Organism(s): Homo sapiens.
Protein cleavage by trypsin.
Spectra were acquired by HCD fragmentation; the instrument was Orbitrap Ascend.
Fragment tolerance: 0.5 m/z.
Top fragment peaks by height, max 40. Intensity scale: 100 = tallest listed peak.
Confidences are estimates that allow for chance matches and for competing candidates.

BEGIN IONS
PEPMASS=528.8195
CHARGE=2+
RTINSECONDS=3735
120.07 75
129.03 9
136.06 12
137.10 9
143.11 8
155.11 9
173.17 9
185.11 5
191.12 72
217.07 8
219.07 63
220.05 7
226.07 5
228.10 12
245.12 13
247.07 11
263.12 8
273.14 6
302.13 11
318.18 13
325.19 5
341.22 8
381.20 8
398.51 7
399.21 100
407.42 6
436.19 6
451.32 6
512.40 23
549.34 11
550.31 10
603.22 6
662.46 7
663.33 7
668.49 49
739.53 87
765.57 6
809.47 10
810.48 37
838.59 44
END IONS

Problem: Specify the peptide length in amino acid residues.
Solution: Length: 10 residues.

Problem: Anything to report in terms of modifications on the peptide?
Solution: Yes. Mods: a heavy SILAC label on K10.

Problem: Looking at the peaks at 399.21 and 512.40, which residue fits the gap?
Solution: Gap 113.19: leucine or isoleucine (L/I), residue mass 113.08.

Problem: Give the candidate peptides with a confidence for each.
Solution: AFVAGVLPFK[+8.0142], probability 99%

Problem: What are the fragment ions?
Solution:
- immonium F, 120.07
- y1, 155.11
- a2, 191.12
- b2, 219.07
- y2, 302.13
- b3, 318.18
- y3-H2O, 381.20
- y3, 399.21
- y4, 512.40
- y6, 668.49
- y7, 739.53
- y8, 838.59

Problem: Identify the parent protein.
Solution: RNA 3'-terminal phosphate cyclase (RTCA, O00442), residues 196 to 205.

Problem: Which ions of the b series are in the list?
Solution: b2 and b3.

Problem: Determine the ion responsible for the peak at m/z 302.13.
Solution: m/z 302.13 = y2; the last 2 residues (FK), charge 1+.

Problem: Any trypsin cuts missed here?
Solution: No, none.